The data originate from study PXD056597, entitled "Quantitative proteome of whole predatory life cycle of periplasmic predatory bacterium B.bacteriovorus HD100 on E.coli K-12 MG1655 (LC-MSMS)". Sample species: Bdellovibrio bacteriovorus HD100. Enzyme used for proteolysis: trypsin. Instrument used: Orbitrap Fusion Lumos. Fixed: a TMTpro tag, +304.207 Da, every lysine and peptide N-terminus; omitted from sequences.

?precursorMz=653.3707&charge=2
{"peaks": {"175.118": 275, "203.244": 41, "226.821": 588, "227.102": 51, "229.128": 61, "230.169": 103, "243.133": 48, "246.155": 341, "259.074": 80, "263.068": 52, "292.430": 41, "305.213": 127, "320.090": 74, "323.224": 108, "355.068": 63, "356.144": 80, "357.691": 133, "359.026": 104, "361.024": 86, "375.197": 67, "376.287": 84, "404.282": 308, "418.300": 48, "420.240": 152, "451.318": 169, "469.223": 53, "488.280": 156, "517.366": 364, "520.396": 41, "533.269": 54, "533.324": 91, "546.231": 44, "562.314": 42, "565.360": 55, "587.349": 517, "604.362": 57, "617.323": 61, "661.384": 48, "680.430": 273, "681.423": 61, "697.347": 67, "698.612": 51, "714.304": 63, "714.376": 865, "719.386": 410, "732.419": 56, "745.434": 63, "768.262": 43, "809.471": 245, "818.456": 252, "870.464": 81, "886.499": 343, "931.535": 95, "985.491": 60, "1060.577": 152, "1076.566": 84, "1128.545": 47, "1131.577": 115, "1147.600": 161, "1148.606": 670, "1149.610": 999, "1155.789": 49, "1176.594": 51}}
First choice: DLADVIEAR
Assignment confidence: firm, 99%
Calculated monoisotopic mass: 1304.7261 Da
Bond coverage: 8 of 8
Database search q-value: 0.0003
From protein: Cell division protein FtsA (ftsA, Q6MIG8)
Residues: 293-301
Organism: Bdellovibrio bacteriovorus
Observed mass: 1304.727 Da
Peak annotations:
- 175.118: y1
- 229.128: y2-17
- 246.155: y2
- 305.213: tag ion
- 375.197: y3
- 420.240: b1
- 488.280: y4
- 533.324: b2
- 587.349: y5
- 604.362: b3
- 719.386: b4
- 818.456: b5
- 886.499: y8
- 931.535: b6
- 1060.577: b7